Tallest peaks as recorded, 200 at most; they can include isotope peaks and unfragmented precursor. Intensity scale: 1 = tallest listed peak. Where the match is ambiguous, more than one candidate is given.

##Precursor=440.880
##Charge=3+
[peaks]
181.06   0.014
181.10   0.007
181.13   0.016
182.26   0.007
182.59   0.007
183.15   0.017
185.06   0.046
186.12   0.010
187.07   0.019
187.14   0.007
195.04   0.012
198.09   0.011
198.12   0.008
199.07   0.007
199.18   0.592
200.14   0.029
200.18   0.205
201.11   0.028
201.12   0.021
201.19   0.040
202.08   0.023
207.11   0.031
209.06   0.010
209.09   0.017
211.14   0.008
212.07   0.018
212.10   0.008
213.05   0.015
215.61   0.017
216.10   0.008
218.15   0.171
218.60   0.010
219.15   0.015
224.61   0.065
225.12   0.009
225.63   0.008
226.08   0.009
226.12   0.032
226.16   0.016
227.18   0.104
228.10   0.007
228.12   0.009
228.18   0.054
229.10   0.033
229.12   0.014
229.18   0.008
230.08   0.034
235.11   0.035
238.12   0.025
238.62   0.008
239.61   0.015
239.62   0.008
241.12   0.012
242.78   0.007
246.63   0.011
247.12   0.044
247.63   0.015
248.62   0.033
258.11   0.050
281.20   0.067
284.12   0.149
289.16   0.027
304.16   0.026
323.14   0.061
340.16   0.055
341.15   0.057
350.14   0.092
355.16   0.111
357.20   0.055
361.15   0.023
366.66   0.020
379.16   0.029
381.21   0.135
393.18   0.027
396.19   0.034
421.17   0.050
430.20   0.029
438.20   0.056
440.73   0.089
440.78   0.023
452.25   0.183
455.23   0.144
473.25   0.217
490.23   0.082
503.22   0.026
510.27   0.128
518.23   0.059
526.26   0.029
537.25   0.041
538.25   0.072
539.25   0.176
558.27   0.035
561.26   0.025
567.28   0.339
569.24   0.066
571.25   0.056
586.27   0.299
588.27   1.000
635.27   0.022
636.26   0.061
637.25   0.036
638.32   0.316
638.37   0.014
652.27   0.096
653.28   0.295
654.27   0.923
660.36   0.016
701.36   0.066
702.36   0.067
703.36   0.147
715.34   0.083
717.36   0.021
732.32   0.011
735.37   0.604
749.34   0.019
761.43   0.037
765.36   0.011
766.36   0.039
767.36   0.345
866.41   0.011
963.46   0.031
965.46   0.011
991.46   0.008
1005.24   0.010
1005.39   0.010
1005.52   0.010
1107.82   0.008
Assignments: y7 at 735.37 | y5 at 567.28 | y6 at 638.32 | b5 at 586.27 | y4 at 452.25 | y2 at 218.15 | PAD internal at 284.12 | b4 at 455.23 | y3 at 381.21 | PADA internal at 355.16 | DAY internal at 350.14 | b5-NH3 at 569.24 | PADAY internal at 518.23 | b3-NH3 at 341.15 | b4-NH3 at 438.20 | b3-H2O at 340.16 | KPM internal at 357.20 | ADAY internal at 421.17 | ADA internal at 258.11 | a5 at 558.27 | b2 at 230.08 | y9 at 963.46 | y2-H2O at 200.14 | a2 at 202.08 | y2-NH3 at 201.12 | y7-H2O at 717.36 | b2-H2O at 212.07 | y2 13C at 219.15 | b2-NH3 at 213.05 | y8 at 866.41 | b4^2 at 228.12
Best hit: DNKPMPADAYAK - 99%
Modified residues: none | Calculated mass: 1319.6180 Da | Cleavages seen: 9 of 11 | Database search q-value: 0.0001 | Taxon: Saccharomyces cerevisiae | Stretches of unproven order: D1-N2, A11-K12

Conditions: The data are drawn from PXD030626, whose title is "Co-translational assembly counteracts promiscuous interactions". The origin of the sample is Saccharomyces cerevisiae. Sample conditions: material: affinity pull-down eluate. The protein sample was treated with trypsin for digestion. The spectra were recorded on Orbitrap Fusion Lumos. Charge deconvolution was applied to those fragments whose charge was readable.